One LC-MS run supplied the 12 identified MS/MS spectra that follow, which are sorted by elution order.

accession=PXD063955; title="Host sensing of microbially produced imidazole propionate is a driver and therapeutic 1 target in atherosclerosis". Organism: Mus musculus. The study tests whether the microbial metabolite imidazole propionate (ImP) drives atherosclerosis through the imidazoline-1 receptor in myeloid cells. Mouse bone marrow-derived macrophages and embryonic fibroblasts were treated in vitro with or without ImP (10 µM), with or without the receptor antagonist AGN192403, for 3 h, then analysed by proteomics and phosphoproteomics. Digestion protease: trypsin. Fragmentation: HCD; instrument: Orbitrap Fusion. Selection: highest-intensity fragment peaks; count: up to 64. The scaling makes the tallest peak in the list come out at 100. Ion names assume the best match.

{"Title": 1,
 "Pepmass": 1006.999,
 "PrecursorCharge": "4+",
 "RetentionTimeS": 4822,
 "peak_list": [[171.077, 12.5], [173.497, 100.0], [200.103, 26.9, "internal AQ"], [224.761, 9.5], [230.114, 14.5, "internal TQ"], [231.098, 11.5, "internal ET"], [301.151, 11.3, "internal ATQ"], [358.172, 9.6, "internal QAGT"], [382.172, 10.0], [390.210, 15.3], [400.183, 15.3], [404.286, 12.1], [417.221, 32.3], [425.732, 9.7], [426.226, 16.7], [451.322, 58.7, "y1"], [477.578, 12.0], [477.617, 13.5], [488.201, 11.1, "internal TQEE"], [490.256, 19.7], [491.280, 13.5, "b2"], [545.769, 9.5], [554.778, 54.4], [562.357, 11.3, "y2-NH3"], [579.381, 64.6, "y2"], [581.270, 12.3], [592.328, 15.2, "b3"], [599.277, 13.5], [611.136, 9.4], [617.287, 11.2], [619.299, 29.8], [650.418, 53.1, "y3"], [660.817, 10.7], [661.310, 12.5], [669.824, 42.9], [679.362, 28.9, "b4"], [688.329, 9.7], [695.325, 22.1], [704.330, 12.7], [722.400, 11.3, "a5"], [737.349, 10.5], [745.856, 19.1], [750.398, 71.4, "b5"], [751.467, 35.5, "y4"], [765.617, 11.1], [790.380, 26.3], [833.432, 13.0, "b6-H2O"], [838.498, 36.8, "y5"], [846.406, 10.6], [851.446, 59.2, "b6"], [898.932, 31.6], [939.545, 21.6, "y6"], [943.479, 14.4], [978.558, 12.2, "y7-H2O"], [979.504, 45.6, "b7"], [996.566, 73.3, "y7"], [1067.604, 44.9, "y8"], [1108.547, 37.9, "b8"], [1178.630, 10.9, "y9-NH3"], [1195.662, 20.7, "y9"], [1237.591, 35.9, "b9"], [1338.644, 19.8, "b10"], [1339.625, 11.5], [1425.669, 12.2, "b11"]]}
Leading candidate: (tmtpro)-GETSATQEETSTAQAGTSTAQAGTSTAQAGTSTAQK(tmtpro) - 99%
Mods: a TMTpro tag on the N-terminus and a TMTpro tag on K36
Theoretical neutral mass: 4023.9602 Da
Intensity explained: 57%
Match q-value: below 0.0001
Measured neutral mass: 4023.967 Da

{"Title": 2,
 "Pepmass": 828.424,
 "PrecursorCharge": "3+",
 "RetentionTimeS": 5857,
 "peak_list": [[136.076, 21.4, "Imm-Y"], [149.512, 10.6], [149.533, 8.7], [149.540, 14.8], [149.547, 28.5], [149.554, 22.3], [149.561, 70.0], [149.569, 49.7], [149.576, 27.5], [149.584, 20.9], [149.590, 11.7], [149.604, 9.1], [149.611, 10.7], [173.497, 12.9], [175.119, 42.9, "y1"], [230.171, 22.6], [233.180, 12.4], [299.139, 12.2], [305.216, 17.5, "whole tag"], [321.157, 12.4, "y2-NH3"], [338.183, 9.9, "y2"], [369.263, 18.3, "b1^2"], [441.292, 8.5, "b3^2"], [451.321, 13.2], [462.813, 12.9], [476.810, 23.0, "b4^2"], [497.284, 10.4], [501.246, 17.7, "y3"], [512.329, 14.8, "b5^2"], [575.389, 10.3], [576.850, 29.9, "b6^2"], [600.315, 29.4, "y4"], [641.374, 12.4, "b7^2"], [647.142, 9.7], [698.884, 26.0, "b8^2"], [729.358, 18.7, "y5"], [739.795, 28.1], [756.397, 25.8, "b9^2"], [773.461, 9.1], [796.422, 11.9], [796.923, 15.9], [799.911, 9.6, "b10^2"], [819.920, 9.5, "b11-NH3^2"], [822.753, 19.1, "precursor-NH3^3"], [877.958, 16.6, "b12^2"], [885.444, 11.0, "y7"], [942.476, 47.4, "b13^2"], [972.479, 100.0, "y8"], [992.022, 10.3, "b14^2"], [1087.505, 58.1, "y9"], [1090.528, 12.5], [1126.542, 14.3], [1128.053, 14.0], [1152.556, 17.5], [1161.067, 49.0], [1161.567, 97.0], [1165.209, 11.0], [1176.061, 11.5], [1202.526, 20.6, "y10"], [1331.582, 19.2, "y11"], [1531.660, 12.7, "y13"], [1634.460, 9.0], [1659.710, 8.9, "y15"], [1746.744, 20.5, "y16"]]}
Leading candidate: (tmtpro)-K(tmtpro)SGAAEEDDSGVEVYYR - 99%
Mods: a TMTpro tag on the N-terminus and a TMTpro tag on K1
Theoretical neutral mass: 2482.2473 Da
Intensity explained: 50%
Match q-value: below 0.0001
Measured neutral mass: 2482.250 Da

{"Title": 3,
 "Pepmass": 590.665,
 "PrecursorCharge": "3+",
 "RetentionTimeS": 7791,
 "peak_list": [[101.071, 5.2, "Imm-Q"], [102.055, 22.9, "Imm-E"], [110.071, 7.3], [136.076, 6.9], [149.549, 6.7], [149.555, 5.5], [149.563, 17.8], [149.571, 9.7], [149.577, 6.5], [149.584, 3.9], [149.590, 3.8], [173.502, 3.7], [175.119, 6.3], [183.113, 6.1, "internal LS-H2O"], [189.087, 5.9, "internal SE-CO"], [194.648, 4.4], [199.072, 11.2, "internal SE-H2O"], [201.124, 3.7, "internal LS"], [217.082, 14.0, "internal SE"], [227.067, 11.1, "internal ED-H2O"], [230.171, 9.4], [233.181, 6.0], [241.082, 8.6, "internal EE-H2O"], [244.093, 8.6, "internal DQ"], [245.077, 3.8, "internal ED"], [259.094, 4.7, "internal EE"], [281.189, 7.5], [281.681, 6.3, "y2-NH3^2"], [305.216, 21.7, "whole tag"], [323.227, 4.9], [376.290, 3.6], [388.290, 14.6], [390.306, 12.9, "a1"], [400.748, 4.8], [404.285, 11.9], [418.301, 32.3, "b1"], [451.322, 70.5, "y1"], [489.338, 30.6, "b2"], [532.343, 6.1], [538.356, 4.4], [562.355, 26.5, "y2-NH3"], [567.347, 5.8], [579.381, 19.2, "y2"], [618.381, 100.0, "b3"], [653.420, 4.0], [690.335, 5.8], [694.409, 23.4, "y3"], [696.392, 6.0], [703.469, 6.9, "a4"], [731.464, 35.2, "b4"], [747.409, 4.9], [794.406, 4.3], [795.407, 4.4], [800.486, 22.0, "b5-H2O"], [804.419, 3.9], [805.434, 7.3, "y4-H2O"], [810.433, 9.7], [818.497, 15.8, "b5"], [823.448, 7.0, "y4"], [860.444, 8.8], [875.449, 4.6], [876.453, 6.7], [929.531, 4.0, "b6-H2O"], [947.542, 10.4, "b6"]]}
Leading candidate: (tmtpro)-IAELSEEDQK(tmtpro) - 99%
Mods: a TMTpro tag on the N-terminus and a TMTpro tag on K10
Theoretical neutral mass: 1768.9704 Da
Intensity explained: 71%
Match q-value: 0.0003
Measured neutral mass: 1768.973 Da
Likely interfering peptide: (tmtpro)-VYENVGLMQQQR, charge 3, m/z 590.32; its peaks: y1 at 175.119; b2 at 567.347; y5 at 690.335; b3 at 696.392; b4 at 810.433; y7 at 860.444

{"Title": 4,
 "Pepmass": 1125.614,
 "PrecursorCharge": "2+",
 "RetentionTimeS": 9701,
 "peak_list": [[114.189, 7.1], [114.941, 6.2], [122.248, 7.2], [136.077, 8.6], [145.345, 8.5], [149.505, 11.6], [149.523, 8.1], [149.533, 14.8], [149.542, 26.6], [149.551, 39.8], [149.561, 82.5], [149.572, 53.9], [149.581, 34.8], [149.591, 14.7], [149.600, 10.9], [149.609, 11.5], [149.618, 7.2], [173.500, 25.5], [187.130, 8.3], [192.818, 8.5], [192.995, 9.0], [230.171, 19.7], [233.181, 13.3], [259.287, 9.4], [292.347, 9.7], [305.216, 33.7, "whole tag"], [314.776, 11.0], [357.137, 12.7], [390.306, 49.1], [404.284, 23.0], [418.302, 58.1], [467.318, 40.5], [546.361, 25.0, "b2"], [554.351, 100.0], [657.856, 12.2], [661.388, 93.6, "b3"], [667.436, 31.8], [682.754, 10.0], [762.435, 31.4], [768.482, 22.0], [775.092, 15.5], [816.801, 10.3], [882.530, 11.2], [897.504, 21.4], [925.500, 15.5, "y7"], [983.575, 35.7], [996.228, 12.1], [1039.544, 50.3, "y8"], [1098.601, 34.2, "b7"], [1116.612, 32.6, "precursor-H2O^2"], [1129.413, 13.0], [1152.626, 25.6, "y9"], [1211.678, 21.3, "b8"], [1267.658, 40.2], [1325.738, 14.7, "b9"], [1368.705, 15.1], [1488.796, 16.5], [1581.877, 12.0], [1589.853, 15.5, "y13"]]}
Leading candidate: (tmtpro)-QIDSVNHINLFFTELR - 90%
Mods: a TMTpro tag on the N-terminus
Theoretical neutral mass: 2249.2129 Da
Intensity explained: 25%
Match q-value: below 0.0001
Measured neutral mass: 2249.213 Da

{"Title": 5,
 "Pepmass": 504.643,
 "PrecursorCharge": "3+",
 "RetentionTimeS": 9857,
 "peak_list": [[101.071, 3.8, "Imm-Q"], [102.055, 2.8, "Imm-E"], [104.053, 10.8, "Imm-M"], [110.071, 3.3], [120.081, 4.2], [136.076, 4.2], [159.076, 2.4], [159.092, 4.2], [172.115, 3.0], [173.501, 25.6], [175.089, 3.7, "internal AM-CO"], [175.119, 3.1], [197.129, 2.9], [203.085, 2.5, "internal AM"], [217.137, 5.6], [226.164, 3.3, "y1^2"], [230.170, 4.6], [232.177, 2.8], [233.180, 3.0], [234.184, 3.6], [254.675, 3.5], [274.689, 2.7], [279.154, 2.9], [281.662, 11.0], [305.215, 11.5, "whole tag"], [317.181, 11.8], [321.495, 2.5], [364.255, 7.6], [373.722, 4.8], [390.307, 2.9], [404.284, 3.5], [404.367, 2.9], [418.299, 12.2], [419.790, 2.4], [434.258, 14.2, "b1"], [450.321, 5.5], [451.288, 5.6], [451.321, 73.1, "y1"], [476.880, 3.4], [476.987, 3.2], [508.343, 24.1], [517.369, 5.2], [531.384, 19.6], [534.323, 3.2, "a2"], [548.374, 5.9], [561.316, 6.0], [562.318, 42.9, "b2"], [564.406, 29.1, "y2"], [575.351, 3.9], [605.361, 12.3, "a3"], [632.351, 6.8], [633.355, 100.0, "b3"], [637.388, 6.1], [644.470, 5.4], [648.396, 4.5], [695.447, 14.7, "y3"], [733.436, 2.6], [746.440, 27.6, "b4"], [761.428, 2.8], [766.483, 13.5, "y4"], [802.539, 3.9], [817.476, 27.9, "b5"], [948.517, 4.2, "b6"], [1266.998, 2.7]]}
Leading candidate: (tmtpro)-EQAIAMLK(tmtpro) - 99%
Mods: a TMTpro tag on the N-terminus and a TMTpro tag on K8
Theoretical neutral mass: 1510.9038 Da
Intensity explained: 61%
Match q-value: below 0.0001
Measured neutral mass: 1510.907 Da

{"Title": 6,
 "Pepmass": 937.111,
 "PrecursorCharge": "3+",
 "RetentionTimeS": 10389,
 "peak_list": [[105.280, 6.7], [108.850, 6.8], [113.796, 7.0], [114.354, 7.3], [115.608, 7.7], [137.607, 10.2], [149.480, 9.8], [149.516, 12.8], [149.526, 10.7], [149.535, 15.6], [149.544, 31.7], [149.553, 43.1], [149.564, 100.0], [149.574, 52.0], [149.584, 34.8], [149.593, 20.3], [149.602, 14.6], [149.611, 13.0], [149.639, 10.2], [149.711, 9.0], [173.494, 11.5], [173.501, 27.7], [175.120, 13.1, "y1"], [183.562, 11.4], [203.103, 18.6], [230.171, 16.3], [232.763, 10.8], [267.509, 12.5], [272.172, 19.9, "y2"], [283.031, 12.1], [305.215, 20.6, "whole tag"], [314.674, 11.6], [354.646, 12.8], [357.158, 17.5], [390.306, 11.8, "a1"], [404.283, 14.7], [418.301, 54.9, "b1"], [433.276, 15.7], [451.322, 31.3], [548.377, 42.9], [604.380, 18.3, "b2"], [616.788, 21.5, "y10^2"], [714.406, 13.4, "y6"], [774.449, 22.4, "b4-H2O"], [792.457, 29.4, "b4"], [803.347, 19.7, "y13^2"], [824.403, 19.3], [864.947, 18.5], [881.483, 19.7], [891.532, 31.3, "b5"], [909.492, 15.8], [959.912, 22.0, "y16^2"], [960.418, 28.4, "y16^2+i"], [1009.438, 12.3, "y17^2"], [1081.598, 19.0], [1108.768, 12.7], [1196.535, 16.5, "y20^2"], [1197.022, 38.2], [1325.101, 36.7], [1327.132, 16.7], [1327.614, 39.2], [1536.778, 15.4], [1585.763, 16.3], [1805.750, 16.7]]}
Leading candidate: (tmtpro)-IWSTVPTDEEDEMEEATNRPR - 90%
Mods: a TMTpro tag on the N-terminus
Theoretical neutral mass: 2808.3197 Da
Intensity explained: 27%
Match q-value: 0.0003
Measured neutral mass: 2808.311 Da

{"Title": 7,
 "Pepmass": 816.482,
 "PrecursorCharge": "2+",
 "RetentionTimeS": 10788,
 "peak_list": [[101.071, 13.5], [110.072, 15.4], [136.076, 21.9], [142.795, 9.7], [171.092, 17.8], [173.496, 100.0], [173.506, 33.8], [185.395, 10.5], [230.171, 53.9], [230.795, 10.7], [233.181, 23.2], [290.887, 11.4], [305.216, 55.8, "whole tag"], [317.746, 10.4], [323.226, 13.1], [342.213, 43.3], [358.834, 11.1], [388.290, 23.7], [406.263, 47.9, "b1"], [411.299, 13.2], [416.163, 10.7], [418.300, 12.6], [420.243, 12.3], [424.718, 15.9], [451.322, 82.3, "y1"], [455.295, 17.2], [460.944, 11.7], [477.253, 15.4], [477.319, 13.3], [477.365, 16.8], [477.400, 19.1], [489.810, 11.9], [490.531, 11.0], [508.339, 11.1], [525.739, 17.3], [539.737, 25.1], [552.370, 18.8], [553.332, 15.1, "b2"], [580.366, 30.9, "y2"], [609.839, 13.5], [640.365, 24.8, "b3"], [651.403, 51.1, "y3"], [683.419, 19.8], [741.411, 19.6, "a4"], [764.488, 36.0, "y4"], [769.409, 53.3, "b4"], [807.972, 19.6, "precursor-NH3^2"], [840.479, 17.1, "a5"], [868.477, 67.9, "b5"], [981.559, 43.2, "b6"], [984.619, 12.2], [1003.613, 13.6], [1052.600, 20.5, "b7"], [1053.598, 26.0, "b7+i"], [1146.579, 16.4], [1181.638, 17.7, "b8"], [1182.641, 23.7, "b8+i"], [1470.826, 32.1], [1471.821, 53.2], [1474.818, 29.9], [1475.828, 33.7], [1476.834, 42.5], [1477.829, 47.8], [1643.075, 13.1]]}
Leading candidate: (tmtpro)-TFSEVLAEK(tmtpro) - 99%
Mods: a TMTpro tag on the N-terminus and a TMTpro tag on K9
Theoretical neutral mass: 1630.9427 Da
Intensity explained: 39%
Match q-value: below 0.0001
Measured neutral mass: 1630.949 Da

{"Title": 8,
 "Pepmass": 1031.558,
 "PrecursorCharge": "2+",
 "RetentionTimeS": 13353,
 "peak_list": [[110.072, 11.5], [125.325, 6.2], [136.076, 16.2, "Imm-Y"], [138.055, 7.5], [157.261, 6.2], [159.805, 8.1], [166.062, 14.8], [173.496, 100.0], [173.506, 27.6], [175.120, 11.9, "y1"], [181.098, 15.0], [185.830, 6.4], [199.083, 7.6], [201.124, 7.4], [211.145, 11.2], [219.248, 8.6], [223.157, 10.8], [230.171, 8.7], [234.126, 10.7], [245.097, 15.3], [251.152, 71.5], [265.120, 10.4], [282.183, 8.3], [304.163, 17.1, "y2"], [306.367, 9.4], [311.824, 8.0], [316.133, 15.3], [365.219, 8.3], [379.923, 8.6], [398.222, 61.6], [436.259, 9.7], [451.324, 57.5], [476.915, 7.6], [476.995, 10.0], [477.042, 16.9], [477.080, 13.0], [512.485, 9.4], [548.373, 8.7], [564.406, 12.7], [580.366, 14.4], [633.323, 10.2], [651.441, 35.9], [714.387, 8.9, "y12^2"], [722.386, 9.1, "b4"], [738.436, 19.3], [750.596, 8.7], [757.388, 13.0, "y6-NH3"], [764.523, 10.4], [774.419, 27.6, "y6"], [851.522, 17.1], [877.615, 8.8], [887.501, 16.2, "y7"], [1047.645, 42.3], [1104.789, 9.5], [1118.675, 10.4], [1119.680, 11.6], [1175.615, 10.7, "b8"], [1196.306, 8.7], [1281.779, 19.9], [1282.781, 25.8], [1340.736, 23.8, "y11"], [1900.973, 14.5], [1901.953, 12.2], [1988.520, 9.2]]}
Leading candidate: (tmtpro)-GC(cam)ISPQVELPPYLER - 90%
Mods: a TMTpro tag on the N-terminus and carbamidomethylation on C2
Theoretical neutral mass: 2061.0890 Da
Intensity explained: 14%
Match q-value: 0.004
Measured neutral mass: 2061.101 Da

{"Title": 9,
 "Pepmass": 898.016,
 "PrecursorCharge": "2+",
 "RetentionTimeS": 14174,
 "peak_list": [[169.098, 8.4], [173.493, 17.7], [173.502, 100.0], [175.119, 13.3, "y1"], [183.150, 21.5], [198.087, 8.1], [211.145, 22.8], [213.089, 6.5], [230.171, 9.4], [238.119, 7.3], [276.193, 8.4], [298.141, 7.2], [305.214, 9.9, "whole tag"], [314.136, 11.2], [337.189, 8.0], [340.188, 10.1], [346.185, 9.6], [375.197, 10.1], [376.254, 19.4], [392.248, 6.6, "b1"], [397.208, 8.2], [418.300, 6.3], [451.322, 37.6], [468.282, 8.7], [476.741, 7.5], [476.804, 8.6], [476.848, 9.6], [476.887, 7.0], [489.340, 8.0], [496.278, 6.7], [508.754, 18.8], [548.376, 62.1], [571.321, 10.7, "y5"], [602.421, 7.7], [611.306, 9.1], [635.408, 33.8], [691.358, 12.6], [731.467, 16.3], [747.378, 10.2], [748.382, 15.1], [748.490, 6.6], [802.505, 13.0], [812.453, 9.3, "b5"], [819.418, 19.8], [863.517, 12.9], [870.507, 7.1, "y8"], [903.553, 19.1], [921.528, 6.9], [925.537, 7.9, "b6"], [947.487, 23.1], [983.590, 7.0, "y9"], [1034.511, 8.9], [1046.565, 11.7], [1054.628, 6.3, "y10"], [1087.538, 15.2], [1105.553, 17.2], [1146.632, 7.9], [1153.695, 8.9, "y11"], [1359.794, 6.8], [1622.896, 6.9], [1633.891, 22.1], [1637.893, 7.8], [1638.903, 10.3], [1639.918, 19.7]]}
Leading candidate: (tmtpro)-SYSVALLSVPEAVR - 90%
Mods: a TMTpro tag on the N-terminus
Theoretical neutral mass: 1794.0212 Da
Intensity explained: 10%
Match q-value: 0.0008
Measured neutral mass: 1794.017 Da

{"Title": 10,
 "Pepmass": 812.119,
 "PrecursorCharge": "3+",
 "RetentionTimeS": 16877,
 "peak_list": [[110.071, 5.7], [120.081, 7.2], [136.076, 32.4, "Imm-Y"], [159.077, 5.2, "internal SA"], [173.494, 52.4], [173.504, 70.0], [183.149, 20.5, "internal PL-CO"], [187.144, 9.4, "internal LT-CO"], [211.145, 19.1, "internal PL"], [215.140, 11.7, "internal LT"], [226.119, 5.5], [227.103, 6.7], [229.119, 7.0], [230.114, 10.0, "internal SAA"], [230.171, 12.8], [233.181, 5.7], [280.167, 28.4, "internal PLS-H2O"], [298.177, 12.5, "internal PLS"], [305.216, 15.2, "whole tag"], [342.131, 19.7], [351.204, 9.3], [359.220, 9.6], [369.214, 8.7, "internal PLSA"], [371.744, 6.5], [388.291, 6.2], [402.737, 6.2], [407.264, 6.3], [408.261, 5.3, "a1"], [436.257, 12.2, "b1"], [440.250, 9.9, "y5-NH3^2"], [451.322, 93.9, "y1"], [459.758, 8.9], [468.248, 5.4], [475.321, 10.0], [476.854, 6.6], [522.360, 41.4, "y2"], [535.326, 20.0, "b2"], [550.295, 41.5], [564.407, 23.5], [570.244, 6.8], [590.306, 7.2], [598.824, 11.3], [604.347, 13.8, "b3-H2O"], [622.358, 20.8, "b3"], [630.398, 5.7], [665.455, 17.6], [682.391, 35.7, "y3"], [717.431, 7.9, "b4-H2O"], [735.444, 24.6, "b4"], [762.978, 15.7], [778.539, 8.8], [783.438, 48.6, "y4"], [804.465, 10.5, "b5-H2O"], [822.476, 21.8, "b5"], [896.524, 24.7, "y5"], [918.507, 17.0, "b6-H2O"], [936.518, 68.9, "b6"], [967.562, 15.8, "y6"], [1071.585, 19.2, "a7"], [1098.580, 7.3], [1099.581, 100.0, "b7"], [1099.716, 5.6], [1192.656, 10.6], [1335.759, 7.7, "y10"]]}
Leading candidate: (tmtpro)-MVSISNYPLSAALTC(cam)AK(tmtpro) - 99%
Mods: a TMTpro tag on the N-terminus, carbamidomethylation on C15 and a TMTpro tag on K17
Theoretical neutral mass: 2433.3257 Da
Intensity explained: 65%
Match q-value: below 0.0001
Measured neutral mass: 2433.335 Da

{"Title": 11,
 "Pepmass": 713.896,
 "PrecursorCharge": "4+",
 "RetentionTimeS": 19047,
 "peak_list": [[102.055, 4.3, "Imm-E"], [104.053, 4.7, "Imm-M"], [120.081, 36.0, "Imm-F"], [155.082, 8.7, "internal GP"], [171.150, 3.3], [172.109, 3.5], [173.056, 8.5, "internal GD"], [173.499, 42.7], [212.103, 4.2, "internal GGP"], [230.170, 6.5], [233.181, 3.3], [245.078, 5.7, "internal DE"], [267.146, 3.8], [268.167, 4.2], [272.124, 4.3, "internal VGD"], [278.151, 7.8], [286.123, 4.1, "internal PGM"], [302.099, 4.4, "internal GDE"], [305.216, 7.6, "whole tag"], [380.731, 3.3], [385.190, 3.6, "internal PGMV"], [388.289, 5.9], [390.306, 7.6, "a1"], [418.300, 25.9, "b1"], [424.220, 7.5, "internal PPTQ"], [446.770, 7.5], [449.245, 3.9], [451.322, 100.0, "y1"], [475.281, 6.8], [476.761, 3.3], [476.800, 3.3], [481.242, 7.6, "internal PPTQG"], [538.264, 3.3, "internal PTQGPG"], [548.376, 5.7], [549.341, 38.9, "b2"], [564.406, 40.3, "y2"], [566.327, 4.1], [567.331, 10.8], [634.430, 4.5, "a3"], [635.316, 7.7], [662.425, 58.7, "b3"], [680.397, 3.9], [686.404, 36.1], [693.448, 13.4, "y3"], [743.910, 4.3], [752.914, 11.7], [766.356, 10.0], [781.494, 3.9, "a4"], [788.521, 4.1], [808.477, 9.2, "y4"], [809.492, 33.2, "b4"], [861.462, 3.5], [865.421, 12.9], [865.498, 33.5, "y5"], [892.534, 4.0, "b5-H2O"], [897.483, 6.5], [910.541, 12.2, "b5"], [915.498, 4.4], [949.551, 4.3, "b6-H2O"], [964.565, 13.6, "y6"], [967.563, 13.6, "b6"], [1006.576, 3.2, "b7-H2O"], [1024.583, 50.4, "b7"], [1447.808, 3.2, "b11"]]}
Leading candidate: (tmtpro)-IMLFTGGPPTQGPGMVVGDELK(tmtpro) - 99%
Mods: a TMTpro tag on the N-terminus and a TMTpro tag on K22
Theoretical neutral mass: 2851.5473 Da
Intensity explained: 71%
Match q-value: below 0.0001
Measured neutral mass: 2851.555 Da

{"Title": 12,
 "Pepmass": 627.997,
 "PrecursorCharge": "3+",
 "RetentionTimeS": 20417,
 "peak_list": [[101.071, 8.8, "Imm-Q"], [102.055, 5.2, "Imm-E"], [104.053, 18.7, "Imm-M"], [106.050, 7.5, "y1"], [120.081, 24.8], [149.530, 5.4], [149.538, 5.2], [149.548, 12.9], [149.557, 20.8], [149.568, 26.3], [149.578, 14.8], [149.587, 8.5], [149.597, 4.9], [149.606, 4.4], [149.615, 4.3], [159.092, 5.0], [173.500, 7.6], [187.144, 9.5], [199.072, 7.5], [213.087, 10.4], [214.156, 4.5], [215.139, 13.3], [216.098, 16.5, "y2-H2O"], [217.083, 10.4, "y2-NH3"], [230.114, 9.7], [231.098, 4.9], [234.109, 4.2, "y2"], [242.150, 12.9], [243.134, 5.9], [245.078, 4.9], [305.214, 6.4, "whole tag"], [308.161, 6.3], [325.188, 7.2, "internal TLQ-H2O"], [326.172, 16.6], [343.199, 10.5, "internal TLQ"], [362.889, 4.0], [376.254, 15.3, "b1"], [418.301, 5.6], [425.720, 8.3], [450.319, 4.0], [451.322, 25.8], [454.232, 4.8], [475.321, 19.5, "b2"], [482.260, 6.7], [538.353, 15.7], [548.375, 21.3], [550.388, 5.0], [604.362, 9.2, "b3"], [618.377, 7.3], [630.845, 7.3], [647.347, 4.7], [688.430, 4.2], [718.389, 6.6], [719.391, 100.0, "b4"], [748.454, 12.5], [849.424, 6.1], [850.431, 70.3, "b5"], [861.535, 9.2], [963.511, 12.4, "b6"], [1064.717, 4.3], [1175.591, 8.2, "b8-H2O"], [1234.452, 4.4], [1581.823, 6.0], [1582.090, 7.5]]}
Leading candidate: (tmtpro)-AVEDMLETLQITQS - 99%
Mods: a TMTpro tag on the N-terminus
Theoretical neutral mass: 1880.9726 Da
Intensity explained: 43%
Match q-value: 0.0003
Measured neutral mass: 1880.969 Da